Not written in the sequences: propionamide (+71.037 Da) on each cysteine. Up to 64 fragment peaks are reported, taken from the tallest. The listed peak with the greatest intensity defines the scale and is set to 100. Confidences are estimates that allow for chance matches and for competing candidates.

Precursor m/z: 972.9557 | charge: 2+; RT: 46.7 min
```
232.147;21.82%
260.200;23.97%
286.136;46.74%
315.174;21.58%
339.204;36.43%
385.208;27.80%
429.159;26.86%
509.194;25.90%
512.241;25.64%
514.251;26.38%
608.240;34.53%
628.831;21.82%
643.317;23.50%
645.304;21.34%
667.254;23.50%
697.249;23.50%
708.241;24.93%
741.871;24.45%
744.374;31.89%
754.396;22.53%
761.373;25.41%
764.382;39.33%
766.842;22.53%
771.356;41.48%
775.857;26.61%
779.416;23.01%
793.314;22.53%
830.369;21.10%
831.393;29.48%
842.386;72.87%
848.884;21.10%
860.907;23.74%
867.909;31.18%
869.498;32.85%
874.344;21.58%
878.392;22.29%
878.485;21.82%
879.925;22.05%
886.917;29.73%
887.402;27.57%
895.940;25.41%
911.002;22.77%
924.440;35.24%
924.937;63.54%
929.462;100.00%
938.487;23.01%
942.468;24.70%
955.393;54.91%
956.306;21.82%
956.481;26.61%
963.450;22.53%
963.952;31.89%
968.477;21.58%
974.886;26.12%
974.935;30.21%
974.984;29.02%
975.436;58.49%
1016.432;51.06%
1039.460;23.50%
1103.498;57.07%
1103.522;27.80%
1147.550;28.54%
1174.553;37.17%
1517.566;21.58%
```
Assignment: EGVVEGAEACPASEEALGR (85%) / another sequence or form (15%)
Modifications: only the fixed ones
Elemental formula: C79H129N23O32S
Precursor error: +3.8 ppm
Matched intensity: 27%
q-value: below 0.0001
From protein: AP-4 complex accessory subunit RUSC2 (RUSC2, Q8N2Y8)
Residues: 1319-1337
Taxon: Homo sapiens
Measured neutral mass: 1943.897 Da
Residues whose order the peaks leave open: E1-G2, G6-E8, P11-A12, S13-R19
Explained peaks:
929.462  y9
842.386  b9
1016.432  b10
286.136  b3
771.356  b8
1174.553  y11
963.952  parent-H2O^2+
385.208  b4
1103.522  y10
514.251  b5
761.373  y7
879.925  y17^2+
830.369  y16^2+

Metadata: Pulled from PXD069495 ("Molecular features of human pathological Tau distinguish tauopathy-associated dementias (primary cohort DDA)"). organism=Homo sapiens. Sample details: material: cerebral cortex; clinical group: chronic traumatic encephalopathy; extract: sarkosyl-insoluble fraction. The proteins underwent trypsin digestion. The instrument was timsTOF Pro.